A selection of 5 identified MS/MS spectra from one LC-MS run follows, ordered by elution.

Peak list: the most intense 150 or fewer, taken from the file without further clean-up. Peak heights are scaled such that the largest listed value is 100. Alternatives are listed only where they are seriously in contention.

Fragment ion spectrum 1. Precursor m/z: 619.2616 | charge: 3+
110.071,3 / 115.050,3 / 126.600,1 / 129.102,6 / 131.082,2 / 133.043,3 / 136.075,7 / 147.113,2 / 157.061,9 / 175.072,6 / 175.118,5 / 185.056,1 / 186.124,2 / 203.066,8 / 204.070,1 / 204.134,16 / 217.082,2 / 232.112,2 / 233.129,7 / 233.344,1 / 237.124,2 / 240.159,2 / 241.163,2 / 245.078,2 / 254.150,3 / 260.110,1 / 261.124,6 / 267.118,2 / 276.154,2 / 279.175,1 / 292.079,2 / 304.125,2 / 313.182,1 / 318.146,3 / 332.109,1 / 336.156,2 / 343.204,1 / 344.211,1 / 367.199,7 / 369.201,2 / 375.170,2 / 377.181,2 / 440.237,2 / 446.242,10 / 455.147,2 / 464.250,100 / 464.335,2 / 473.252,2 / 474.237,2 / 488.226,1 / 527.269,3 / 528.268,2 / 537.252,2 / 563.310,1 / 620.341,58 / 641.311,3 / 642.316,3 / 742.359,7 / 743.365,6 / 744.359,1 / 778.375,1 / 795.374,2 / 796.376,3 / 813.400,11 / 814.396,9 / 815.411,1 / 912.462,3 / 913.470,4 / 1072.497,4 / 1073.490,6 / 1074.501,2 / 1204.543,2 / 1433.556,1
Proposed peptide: SDEGTYMC[+57.0215]VATNSAGHR (0.99)
Matched intensity: 21% | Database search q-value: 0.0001 | From protein: Roundabout homolog 4 (ROBO4, Q8WZ75)
Ions assigned:
110.071 → imm(H)
133.043 → imm(C(cam))
136.075 → imm(Y)
175.072 → a2
175.118 → y1
185.056 → b2-H2O
203.066 → b2
204.070 → b2 isotope
332.109 → b3
369.201 → y3
440.237 → y4
527.269 → y5
528.268 → y5 isotope
641.311 → y6
642.316 → y6 isotope
742.359 → y7
743.365 → y7 isotope
796.376 → y8-NH3
813.400 → y8
912.462 → y9
1072.497 → y10

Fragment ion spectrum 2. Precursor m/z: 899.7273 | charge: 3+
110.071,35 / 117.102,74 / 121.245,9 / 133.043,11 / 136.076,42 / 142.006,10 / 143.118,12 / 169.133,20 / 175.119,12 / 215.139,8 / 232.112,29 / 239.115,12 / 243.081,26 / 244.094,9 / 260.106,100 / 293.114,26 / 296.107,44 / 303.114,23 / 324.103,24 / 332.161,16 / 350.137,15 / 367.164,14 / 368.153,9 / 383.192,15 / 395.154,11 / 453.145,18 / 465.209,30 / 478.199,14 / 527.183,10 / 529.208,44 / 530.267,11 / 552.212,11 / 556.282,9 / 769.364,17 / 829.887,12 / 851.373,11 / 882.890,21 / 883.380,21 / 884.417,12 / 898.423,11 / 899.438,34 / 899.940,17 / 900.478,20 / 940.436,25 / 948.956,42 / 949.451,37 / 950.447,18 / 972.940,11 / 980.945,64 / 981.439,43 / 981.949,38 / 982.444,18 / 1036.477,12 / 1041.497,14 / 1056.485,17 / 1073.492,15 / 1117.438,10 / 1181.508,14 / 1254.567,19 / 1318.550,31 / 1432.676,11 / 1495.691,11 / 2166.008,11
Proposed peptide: VC[+57.0215]YEGQPVGEFIHC[+57.0215]LQNHPEHM[+15.9949] (0.90)
Matched intensity: 43% | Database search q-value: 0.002 | From protein: Glycerol-3-phosphate dehydrogenase [NAD(+)], cytoplasmic (GPD1, P21695)
Ions assigned:
110.071 → imm(H)
133.043 → imm(C(cam))
136.076 → imm(Y)
232.112 → a2
239.115 → y2-CH4SO
260.106 → b2
303.114 → y2
350.137 → int YEG
383.192 → int PVGE
453.145 → int C[+57.0215]YE
465.209 → y4-CH4SO
529.208 → y4
530.267 → int PVGEF
552.212 → b4
882.890 → y14^2+
980.945 → y16^2+
981.439 → y16^2+ isotope
1036.477 → y17-NH3^2+
1073.492 → y18^2+
1181.508 → y9
1318.550 → y10

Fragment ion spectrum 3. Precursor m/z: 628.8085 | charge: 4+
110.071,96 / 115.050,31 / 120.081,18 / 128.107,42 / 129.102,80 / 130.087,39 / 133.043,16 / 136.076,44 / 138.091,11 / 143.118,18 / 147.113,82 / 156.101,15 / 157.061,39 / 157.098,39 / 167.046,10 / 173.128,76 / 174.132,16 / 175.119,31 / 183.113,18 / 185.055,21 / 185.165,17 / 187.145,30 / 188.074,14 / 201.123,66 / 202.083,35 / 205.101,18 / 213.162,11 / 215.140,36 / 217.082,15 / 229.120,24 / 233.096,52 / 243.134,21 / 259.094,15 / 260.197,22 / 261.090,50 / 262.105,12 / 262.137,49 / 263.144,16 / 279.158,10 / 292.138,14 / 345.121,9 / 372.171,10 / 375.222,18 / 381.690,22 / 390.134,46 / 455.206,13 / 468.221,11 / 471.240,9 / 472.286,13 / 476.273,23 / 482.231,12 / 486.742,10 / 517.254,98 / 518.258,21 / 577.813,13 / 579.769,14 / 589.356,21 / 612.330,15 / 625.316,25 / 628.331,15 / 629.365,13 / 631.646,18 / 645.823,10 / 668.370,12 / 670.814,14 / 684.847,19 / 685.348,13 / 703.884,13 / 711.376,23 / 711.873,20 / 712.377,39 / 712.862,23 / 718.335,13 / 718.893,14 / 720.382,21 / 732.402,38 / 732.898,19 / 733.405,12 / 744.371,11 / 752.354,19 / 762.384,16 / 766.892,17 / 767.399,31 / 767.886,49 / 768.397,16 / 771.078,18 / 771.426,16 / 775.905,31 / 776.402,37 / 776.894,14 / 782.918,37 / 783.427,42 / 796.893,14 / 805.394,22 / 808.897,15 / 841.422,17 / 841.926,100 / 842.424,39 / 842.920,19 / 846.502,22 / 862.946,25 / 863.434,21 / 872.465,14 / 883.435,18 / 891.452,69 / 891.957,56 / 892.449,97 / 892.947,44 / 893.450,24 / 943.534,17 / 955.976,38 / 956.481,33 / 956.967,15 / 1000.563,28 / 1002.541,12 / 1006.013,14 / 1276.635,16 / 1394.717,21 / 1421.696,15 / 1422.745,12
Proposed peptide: MEEIVEGC[+57.0215]TGALHILARDPMNR (0.99)
Matched intensity: 24% | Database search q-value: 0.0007 | From protein: Junction plakoglobin (JUP, P14923)
Ions assigned:
110.071 → imm(H)
133.043 → imm(C(cam))
175.119 → y1
233.096 → a2
261.090 → b2
390.134 → b3
517.254 → y4
518.258 → y4 isotope
668.370 → y11^2+
703.884 → y12^2+
732.402 → y13^2+
732.898 → y13^2+ isotope
733.405 → y13^2+ 2nd isotope
782.918 → y14^2+
841.422 → y7-H2O
862.946 → y15^2+
891.452 → y16^2+
891.957 → y16^2+ isotope
955.976 → y17^2+
956.481 → y17^2+ isotope

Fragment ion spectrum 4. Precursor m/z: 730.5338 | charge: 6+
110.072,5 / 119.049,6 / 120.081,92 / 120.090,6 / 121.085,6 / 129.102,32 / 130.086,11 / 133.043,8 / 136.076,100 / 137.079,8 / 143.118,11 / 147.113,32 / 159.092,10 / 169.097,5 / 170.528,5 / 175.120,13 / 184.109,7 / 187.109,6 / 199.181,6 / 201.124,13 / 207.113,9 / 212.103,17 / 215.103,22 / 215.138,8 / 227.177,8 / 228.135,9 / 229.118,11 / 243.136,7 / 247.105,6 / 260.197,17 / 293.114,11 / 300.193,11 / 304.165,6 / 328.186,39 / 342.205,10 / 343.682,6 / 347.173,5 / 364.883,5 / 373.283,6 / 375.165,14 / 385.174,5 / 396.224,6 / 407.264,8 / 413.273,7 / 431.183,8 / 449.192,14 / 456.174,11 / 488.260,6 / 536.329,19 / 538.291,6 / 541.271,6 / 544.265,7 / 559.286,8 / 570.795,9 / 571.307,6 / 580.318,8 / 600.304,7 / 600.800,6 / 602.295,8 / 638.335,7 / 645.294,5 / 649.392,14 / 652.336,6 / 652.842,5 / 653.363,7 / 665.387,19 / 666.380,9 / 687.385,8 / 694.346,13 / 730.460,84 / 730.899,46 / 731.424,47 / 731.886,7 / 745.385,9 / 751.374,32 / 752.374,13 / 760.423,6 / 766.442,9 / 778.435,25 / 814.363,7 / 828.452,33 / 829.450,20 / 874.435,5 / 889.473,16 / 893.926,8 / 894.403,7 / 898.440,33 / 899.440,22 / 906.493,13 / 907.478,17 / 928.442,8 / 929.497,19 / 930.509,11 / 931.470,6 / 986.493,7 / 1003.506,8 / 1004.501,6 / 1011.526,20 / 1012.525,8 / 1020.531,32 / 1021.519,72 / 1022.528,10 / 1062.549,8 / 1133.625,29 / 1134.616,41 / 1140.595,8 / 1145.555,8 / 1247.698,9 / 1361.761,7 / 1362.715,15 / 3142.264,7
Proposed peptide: LEKPQGLYPNYLNPSSGQWGQHHVSVGGLGDSFYEYLLK (0.90)
Matched intensity: 34% | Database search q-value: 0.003 | From protein: Mannosyl-oligosaccharide 1,2-alpha-mannosidase IA (MAN1A1, P33908)
Ions assigned:
110.072 → imm(H)
120.081 → imm(F)
121.085 → imm(F) isotope
129.102 → y1-H2O
130.086 → y1-NH3
136.076 → imm(Y)
137.079 → imm(Y) isotope
147.113 → y1
159.092 → imm(W)
215.138 → a2
228.135 → int GGL
243.136 → b2
260.197 → y2
373.283 → y3
375.165 → int YPN
396.224 → int PQGL
456.174 → int YEY
488.260 → y7^2+
559.286 → int PQGLY
570.795 → b10^2+
602.295 → int PNYLN
652.336 → b11^2+
652.842 → b11^2+ isotope
653.363 → b6
665.387 → y5
694.346 → y12-NH3^2+
766.442 → b7
828.452 → y6
829.450 → y6 isotope
929.497 → b8
930.509 → b8 isotope
1062.549 → y8
1140.595 → b10

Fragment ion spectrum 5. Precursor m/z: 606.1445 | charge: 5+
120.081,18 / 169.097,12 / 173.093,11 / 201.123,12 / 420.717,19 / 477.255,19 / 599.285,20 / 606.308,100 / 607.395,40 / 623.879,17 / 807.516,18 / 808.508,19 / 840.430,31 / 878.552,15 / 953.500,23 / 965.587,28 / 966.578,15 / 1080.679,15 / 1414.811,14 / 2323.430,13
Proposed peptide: EREPSLQLVLTALDGGTPALSASLPIHIK (0.90)
Matched intensity: 52% | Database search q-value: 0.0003 | From protein: Protocadherin gamma-C3 (PCDHGC3, Q9UN70)
Ions assigned:
169.097 → int PA
173.093 → int TA
201.123 → int SL
420.717 → b7^2+
477.255 → b8^2+
599.285 → b5
623.879 → y12^2+
807.516 → y7
840.430 → b7
878.552 → y8
953.500 → b8
965.587 → y9
966.578 → y28^3+

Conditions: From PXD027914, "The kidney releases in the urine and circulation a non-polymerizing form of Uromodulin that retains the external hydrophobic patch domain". Taxonomy: Homo sapiens. The proteins were cleaved with trypsin. The fragmentation method was HCD.